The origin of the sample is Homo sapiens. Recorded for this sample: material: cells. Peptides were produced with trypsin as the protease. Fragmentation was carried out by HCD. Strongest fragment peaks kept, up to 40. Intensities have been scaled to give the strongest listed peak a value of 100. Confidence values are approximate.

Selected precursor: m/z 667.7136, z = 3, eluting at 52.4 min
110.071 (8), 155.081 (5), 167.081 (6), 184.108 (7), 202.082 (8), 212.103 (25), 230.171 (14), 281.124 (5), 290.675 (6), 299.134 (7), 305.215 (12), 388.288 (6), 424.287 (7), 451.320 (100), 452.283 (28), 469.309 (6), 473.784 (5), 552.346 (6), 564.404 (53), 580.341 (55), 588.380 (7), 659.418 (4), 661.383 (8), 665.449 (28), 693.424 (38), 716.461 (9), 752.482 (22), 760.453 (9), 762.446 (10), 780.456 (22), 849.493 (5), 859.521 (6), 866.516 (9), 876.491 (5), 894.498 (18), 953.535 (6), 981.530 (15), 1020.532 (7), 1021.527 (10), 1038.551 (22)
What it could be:
  (tmtpro)-FQLSNSGPNSTIK(tmtpro) - high
Modified residues: a TMTpro tag on the N-terminus and a TMTpro tag on K13
Formula: C76[13C]14H147N19[15N]4O27
Calculated monoisotopic mass: 2000.1188 Da
Intensity explained: 86%
Bond coverage: 12 of 12
Source protein: Extended synaptotagmin-2 (ESYT2, A0FGR8)
Position in protein: 635-647
Organism: Homo sapiens
Observed mass: 2000.119 Da
Peak annotations: y1 (451.320); b2 (580.341); y2 (564.404); b3 (693.424); b1 (452.283); y3 (665.449); int. PN (212.103); b4 (780.456); y4 (752.482); b7 (1038.551); b5 (894.498); b6 (981.530); intact tag (305.215); b7-NH3 (1021.527); b4-H2O (762.446); y5 (866.516); int. SN (202.082); int. PN-CO (184.108); int. PNS (299.134); b7-H2O (1020.532); a1 (424.287); a6 (953.535); a2 (552.346); y5-NH3 (849.493); int. PNS-H2O (281.124); y6-NH3(2+) (473.784); b5-H2O (876.491); int. GP (155.081)